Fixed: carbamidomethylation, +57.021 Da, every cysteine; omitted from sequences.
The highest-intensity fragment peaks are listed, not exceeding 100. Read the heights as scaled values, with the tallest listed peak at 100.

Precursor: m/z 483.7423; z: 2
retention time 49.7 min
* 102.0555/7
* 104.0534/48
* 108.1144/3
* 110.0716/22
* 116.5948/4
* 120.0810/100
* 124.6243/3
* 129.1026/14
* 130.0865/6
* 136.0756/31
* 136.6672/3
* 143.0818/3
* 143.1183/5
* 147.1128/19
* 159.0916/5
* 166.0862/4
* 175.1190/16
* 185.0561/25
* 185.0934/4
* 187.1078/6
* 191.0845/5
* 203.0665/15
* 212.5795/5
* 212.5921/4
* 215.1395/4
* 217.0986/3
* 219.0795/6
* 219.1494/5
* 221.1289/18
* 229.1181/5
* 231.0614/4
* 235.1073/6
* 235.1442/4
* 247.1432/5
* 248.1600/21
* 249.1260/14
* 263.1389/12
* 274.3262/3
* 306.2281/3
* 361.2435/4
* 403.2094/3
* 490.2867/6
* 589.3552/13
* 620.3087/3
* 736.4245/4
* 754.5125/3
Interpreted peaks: Imm-E at 102.0555, Imm-F at 120.0810, y1-H2O at 129.1026, y1-NH3 at 130.0865, y1 at 147.1128, a2 at 203.0665, b2 at 231.0614, y2 at 248.1600, y3 at 361.2435, y4 at 490.2867, y5 at 589.3552, y6 at 736.4245
Likeliest peptide: DDFVEITK
Assignment confidence: 99%
Precursor error: -0.5 ppm; Bonds covered: 6 of 7; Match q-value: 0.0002; Observed mass: 965.470 Da; Cleavage: one end was not made by the enzyme; Stretches of unproven order: none

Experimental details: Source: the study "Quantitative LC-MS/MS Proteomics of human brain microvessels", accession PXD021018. Sample: Homo sapiens. The proteins had been digested by trypsin. Fragmentation: HCD; instrument: Q Exactive HF.